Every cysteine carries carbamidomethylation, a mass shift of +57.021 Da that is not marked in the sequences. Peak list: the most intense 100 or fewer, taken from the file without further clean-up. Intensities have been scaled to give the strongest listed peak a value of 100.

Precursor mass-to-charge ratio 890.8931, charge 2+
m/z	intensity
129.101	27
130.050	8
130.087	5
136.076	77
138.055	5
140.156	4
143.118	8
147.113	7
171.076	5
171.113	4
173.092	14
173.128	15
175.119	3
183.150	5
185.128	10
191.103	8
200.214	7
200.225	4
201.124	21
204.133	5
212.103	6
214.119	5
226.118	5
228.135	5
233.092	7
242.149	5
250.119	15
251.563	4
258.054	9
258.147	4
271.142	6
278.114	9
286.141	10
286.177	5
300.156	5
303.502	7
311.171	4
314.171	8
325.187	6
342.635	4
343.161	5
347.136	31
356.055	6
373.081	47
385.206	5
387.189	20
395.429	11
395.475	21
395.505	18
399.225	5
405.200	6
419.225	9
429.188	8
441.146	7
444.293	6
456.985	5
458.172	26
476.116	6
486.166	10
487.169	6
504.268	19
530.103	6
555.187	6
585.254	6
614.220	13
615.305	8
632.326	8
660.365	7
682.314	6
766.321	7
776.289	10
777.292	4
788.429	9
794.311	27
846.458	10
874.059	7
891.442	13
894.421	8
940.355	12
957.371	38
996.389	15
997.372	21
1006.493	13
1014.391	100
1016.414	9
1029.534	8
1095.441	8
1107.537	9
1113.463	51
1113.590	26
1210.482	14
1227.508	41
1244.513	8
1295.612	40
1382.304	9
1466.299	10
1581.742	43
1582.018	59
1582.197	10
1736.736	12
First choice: QYHSDYYGVNYSIAT
Certainty: high, 99%
PTMs: none
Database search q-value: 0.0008
Organism: Schistosoma mansoni
Observed mass: 1779.772 Da
Fragment annotation: 136.076 (imm Y), 173.092 (y2-H2O), 191.103 (y2), 271.142 (int. GVN), 286.177 (y3-H2O), 429.188 (b3), 614.220 (b5-NH3), 794.311 (b6), 940.355 (b7-NH3), 957.371 (b7), 996.389 (b8-H2O), 997.372 (b8-NH3), 1014.391 (b8), 1095.441 (b9-H2O), 1113.463 (b9), 1210.482 (b10-NH3), 1227.508 (b10)

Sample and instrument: Biological source: Schistosoma mansoni. Proteolysis: trypsin.